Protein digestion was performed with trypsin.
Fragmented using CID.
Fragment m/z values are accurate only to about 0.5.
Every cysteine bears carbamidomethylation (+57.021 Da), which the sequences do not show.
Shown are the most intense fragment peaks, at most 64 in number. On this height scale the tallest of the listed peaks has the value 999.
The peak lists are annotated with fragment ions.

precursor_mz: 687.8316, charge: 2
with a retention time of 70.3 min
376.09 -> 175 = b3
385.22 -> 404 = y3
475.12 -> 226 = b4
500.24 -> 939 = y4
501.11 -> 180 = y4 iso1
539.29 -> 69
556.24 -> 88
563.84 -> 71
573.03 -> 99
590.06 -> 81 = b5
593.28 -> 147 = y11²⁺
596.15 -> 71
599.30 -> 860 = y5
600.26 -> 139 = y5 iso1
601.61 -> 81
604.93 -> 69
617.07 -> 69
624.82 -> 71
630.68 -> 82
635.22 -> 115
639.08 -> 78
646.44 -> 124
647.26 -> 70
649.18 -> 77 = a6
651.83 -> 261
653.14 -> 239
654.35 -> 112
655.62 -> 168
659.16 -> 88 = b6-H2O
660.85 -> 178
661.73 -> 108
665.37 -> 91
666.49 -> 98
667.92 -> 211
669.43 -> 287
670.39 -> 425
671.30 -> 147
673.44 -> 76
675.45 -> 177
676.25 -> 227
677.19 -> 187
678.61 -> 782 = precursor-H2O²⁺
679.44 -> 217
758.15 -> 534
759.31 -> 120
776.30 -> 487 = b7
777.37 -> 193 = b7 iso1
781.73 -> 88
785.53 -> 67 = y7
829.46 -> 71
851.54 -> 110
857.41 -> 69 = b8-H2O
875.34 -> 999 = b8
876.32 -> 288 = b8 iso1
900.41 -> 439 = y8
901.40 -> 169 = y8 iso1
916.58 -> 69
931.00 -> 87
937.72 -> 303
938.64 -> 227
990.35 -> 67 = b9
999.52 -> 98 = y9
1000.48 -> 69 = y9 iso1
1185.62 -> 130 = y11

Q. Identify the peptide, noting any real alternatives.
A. [+42.0106]-M[+15.9949]DAVDSVVDPLR
How sure: 99%

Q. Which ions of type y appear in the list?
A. y3, y4, y5, y7, y8, y9 and y11.

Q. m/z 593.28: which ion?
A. The signal at m/z 593.28 is annotated y11²⁺: the last 11 residues (DAVDSVVDPLR), charge 2+.